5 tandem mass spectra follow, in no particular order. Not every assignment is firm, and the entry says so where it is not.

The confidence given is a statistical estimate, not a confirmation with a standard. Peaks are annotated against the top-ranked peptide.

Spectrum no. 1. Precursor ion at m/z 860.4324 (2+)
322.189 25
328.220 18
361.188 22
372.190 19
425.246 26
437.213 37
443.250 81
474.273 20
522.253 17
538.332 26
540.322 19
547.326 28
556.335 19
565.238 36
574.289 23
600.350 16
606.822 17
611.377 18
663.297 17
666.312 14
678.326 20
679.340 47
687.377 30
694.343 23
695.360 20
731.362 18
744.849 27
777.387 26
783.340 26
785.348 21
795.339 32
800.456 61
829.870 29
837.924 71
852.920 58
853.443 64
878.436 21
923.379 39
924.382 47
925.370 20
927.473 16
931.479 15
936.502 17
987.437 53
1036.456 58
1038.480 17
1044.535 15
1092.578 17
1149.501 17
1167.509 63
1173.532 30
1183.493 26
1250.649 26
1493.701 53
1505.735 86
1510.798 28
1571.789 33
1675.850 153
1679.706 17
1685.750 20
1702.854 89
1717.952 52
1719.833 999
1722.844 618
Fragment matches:
783.34 → y7
987.44 → y9 +GF
1173.53 → y11 +SV
1571.79 → y14 +LK(hib)A
936.50 → b8
565.24 → y4-NH3
777.39 → y14-H2O++
What it could be: {"FLK(hib)ASVGFGGSC(cam)FQK with an M+1 precursor": "15%", "FLKASVGFGGSC(cam)FQK(hib) with an M+1 precursor": "15%"}
Observed mass: 1718.850 Da (M+1 peak)

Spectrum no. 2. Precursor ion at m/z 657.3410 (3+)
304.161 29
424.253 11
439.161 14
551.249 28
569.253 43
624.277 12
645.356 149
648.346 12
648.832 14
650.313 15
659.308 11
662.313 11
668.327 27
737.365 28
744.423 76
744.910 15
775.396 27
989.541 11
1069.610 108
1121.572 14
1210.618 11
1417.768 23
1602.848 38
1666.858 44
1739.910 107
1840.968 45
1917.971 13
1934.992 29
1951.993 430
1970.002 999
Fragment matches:
304.16 → y2 +ER
662.31 → y5 +DKD
775.40 → y6 +I
989.54 → y7 +K(hib)
1417.77 → y11
744.91 → y12++ +A
1602.85 → y13 +N
1739.91 → y14 +H
1840.97 → y15 +T
624.28 → b6
737.37 → b7 +I
1666.86 → b14
1970.00 → p
What it could be: {"ETHNAAIIMK(hib)IDKDER": "90%"}
Mods: hydroxyisobutyrylation on K10; Molecular formula: C83H140N24O29S; Calculated mass: 1968.9939 Da; Bonds covered: 11 of 15; Organism: Mus musculus; Observed mass: 1969.001 Da

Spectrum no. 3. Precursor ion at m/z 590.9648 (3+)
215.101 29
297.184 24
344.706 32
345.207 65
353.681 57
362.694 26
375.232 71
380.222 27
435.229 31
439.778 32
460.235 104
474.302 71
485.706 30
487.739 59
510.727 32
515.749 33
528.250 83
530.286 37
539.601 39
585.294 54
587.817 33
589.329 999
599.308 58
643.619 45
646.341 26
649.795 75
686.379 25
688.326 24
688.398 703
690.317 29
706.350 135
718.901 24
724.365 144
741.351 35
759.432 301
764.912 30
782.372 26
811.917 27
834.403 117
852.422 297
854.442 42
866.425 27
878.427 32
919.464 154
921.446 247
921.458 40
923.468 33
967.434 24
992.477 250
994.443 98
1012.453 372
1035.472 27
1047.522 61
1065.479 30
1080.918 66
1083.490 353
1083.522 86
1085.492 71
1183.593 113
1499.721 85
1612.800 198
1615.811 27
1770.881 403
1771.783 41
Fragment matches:
375.23 → y2 +K(lac)R
474.30 → y3 +V
589.33 → y4 +D
688.40 → y5 +V
344.71 → y5++
759.43 → y6 +A
380.22 → y6++
919.46 → y7 +C(cam)
460.24 → y7++
1047.52 → y8 +Q
1499.72 → y12
1612.80 → y13 +L
724.37 → b7
852.42 → b8 +Q
1012.45 → b9 +C(cam)
1083.49 → b10 +A
515.75 → y8-NH3++
741.35 → y12-H2O++
706.35 → b7-H2O
353.68 → b7-H2O++
834.40 → b8-H2O
994.44 → b9-H2O
1065.48 → b10-H2O
690.32 → b13-NH3++
585.29 → p-NH3+++
1770.88 → p
215.10 → internal VD
What it could be: {"SALEHSVQC(cam)AVDVK(lac)R": "90%"}
Mods: carbamidomethylation on C9 and lactylation on K14; Molecular formula: C73H123N23O26S; Calculated mass: 1769.8730 Da; Bonds covered: 9 of 14; Organism: Mus musculus; Observed mass: 1769.873 Da

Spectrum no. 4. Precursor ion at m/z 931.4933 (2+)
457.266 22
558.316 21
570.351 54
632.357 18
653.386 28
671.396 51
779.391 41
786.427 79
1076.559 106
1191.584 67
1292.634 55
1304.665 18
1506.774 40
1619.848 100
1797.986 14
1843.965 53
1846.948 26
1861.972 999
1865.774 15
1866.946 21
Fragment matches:
632.36 → y6
779.39 → y7 +M(ox)
1076.56 → y10 +PSI
1191.58 → y11 +D
1292.63 → y12 +T
1506.77 → y13 +K(hib)
1619.85 → y14 +I
570.35 → b4
671.40 → b5 +T
786.43 → b6 +D
653.39 → b5-H2O
1861.97 → p
457.27 → internal EIK(hib)
558.32 → internal EIK(hib)T
What it could be: {"LEIK(hib)TDPSIM(ox)GGMIVR": "40%"}
Observed mass: 1860.972 Da

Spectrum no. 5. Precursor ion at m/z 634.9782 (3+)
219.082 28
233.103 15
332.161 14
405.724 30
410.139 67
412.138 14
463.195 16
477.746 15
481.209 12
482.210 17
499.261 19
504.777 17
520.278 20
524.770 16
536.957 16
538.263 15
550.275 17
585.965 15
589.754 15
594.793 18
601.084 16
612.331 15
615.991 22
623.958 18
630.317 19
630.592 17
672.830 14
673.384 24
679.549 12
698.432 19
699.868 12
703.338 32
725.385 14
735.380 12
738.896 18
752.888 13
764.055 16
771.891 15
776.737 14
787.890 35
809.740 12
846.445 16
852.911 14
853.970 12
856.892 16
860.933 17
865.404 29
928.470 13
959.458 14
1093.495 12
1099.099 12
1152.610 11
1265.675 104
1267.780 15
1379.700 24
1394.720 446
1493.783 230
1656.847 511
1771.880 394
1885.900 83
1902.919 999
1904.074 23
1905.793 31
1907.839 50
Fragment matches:
673.38 → y4
405.72 → y5++ +H
1152.61 → y8 +NID
1265.68 → y9 +I
1394.72 → y10 +E
1493.78 → y11 +V
1656.85 → y12 +Y
1771.88 → y13 +D
410.14 → b3 +MDY
1093.50 → b9
738.90 → y11-NH3++
219.08 → a2
1902.92 → p
What it could be: {"MDYVEINIDHK(hib)FHR": "85%"}
Mods: hydroxyisobutyrylation on K11; Molecular formula: C85H127N23O25S; Calculated mass: 1901.9094 Da; Bonds covered: 8 of 13; Organism: Mus musculus; Observed mass: 1901.913 Da

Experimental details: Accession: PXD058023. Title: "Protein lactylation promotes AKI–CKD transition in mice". Origin (species): Mus musculus. Digested with trypsin. Acquisition instrument: timsTOF Pro. Processing: isotope clusters collapsed and converted to charge 1; other peaks left as measured.